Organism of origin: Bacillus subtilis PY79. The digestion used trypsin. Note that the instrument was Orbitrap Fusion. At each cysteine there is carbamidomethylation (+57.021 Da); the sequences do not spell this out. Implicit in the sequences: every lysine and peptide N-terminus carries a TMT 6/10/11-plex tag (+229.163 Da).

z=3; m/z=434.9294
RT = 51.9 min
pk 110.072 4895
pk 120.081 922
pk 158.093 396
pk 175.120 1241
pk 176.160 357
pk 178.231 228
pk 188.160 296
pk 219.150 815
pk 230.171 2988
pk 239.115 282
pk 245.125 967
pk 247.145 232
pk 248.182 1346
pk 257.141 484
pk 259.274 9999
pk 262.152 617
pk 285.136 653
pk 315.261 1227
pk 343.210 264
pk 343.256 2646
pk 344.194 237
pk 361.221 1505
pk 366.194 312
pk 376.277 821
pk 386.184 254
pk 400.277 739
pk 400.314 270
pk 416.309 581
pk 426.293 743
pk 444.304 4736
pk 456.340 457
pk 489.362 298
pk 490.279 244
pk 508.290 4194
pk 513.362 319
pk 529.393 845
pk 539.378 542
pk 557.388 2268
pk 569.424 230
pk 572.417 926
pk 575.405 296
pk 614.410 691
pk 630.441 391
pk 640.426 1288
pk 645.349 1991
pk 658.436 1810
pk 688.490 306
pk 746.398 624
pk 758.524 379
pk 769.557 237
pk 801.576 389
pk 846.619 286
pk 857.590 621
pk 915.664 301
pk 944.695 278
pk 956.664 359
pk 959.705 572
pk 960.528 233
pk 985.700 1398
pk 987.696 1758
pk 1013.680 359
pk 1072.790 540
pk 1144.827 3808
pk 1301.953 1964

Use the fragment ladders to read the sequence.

Precursor (3+) at m/z 434.9294: neutral mass 1301.766 Da.

y ladder, read from the C-terminal end, beginning with water plus a proton (19.018):
y1 175.120: +156.102 = R
y2 262.152: +87.032 = S
y3 361.221: +99.069 = V
y4 508.290: +147.069 = F
y5 645.349: +137.059 = H
y6 746.398: +101.049 = T
y8 960.528: +214.130 = possibly L/I + T (order not shown)
Remaining mass between the last y ion and MH+: 342.25 = L/I with the terminal +229.16

The b-ion series, read from the N-terminus, with a start of 1.007 (one proton):
b1 343.256: +342.249 = L/I with the terminal +229.16
b2 444.304: +101.048 = T
b3 557.388: +113.084 = L/I
b4 658.436: +101.048 = T

The matched sequence, LTITHFVSR, has a theoretical mass of 1301.766 Da. The steps do not tell L from I, so the letters chosen there are not shown by the ladders.

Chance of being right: 0.99
Identified fragments: 175.120: y1 | 262.152: y2 | 361.221: y3 | 508.290: y4 | 645.349: y5 | 746.398: y6 | 960.528: y8 | 343.256: b1 | 444.304: b2 | 557.388: b3 | 658.436: b4 | 158.093: y1-NH3 | 245.125: y2-NH3 | 343.210: y3-H2O | 344.194: y3-NH3 | 490.279: y4-H2O | 426.293: b2-H2O | 539.378: b3-H2O | 640.426: b4-H2O | 315.261: a1 | 416.309: a2 | 529.393: a3 | 630.441: a4 | 219.150: int FV-CO | 239.115: int TH | 247.145: int FV | 257.141: int HF-CO | 285.136: int HF | 386.184: int THF | 110.072: immonium H | 120.081: immonium F | 230.171: tag ion